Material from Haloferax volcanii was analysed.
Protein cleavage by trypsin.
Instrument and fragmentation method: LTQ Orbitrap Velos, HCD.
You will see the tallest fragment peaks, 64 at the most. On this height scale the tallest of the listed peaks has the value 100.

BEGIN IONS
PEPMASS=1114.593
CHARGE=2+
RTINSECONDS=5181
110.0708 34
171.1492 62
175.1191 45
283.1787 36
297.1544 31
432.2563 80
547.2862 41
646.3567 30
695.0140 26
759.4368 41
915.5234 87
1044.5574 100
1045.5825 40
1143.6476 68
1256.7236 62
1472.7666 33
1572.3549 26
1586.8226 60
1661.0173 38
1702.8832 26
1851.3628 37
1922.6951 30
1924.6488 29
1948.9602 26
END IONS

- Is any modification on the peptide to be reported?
  None.

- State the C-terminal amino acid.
  R (arginine).

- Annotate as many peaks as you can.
  - y1 +R, 175.1191
- y3 +KE, 432.2563
- y4 +D, 547.2862
- y5 +V, 646.3567
- y6 +I, 759.4368
- y8 +GV, 915.5234
- y9 +E, 1044.5574
- y10 +V, 1143.6476
- y11 +L, 1256.7236
- y13 +SE, 1472.7666
- y14 +N, 1586.8226
- a2, 171.1492

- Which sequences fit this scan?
  VVGGTIDNSELVEGVIVDKER (confidence 0.99)

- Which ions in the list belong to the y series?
  y1, y3, y4, y5, y6, y8, y9, y10, y11, y13 and y14.

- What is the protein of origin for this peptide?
  Thermosome subunit 1 (cct1, O30561), residues 203 to 223.